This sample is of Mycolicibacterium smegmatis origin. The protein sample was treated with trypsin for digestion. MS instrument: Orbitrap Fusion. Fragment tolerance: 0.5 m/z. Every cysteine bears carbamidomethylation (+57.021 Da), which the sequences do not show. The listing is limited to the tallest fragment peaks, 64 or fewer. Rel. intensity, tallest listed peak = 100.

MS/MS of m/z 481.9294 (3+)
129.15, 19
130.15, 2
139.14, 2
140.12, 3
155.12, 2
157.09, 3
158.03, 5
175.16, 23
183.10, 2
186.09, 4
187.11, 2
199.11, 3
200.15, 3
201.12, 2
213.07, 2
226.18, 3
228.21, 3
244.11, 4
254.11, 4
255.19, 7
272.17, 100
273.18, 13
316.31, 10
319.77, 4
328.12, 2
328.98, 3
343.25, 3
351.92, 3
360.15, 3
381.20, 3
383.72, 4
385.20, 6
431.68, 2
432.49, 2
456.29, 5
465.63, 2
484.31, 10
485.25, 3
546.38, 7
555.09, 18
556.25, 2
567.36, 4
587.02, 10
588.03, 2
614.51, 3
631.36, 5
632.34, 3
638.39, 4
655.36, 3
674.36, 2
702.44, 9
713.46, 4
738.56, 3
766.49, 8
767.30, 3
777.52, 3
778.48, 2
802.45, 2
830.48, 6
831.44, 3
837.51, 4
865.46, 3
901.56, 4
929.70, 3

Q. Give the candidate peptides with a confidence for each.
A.
#1 RVEVM[+15.9949]AQVKDPR (99%)

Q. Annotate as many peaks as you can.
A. a1 = 129.15 | y1-H2O = 157.09 | y1 = 175.16 | a2 = 228.21 | y2-NH3 = 255.19 | y2 = 272.17 | b5²⁺ = 316.31 | b6²⁺ = 351.92 | b3 = 385.20 | b4 = 484.31 | b4 13C = 485.25 | b10²⁺ = 587.02 | b5 = 631.36 | b5 13C = 632.34 | b6 = 702.44 | b7 = 830.48 | b7 13C = 831.44